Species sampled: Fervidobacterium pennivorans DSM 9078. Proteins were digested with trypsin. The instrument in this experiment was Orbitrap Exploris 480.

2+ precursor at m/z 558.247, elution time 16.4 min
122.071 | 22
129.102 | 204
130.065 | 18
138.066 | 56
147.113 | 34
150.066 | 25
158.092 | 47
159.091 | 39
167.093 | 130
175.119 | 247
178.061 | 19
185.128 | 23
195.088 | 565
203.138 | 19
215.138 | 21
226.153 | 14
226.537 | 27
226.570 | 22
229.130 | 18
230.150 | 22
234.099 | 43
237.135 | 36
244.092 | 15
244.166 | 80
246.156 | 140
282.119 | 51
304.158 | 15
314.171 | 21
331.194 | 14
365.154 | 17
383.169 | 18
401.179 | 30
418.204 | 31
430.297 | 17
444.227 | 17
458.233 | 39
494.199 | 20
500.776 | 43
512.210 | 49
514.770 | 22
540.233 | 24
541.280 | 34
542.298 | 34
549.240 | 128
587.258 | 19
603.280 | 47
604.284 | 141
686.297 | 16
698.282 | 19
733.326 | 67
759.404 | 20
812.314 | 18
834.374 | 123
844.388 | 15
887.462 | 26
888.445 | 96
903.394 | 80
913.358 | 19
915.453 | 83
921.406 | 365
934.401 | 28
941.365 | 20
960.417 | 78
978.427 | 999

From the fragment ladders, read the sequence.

The 2+ precursor ion, m/z 558.247, has neutral mass 1114.479 Da.

Reading from the C-terminal end, the y series starts at water plus a proton (19.018):
y1 175.119: +156.101 = R
y2 304.158: +129.039 = E
y3 418.204: +114.046 = N
y4 604.284: +186.080 = W
y5 733.326: +129.042 = E
y6 834.374: +101.048 = T
y7 921.406: +87.032 = S
y8 978.427: +57.021 = G
From the last y ion to the whole peptide (MH+): 137.06 = H

Take a proton (1.007) as the start and read the b series from the N-terminus:
b2 195.088: +194.081 = possibly G + H (order not shown)
b3 282.119: +87.031 = S
b4 383.169: +101.050 = T
b5 512.210: +129.041 = E
b6 698.282: +186.072 = W
Whole peptide (MH+, less water) minus the last b ion: 399.19 = an open gap

The matching sequence is HGSTEWNER, which has a calculated mass of 1114.479 Da.

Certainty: 99%
Identified fragments:
175.119: y1
304.158: y2
418.204: y3
604.284: y4
733.326: y5
834.374: y6
921.406: y7
978.427: y8
195.088: b2
282.119: b3
383.169: b4
512.210: b5
698.282: b6
158.092: y1-17
401.179: y3-17
587.258: y4-17
903.394: y7-18
960.417: y8-18
365.154: b4-18
494.199: b5-18
167.093: a2
549.240: precursor-18(2+)
244.092: NE internal
159.091: imm W